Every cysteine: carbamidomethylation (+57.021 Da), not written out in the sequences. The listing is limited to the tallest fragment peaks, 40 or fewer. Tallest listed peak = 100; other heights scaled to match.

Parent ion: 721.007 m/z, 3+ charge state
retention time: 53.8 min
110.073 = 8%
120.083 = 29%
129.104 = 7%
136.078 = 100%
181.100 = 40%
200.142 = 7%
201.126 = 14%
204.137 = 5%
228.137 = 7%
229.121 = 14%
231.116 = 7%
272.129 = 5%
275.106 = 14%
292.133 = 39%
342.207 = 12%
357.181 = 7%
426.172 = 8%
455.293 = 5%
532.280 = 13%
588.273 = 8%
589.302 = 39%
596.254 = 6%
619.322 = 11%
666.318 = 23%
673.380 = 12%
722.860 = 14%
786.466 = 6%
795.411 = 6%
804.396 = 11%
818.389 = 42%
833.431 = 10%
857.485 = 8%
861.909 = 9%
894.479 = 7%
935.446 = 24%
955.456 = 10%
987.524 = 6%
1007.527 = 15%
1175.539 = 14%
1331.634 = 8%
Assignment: YQFDYLGVGYHPWGESSR
Reliability: 90%
Other possibilities: nothing close
Calculated monoisotopic mass: 2159.9701 Da
Share of listed intensity explained: 57%
Bonds covered: 8 of 17
Observed mass: 2159.999 Da
Residues the ladder does not order: Y1-Q2, G7-V8, G9-Y10, P12-R18
Identified fragments: 110.073 H immonium | 120.083 F immonium | 136.078 Y immonium | 275.106 b2-NH3+ | 292.133 b2+ | 426.172 internal FDY | 588.273 y10++ | 666.318 y12++ | 722.860 y13++ | 804.396 y14++ | 818.389 y7+ | 861.909 y15++ | 935.446 y16++ | 955.456 y8+ | 1175.539 y10+ | 1331.634 y12+
Another precursor seems to contribute: ISLHIQEGEFTAIMGPSGSGK (3+), giving 201.126 b2+ | 204.137 y2+ | 532.280 y6+ | 589.302 y7+ | 833.431 y9+ | 1007.527 b9+

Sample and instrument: Proteins were proteolysed with trypsin. Instrument: Q Exactive HF-X (fragmentation by HCD).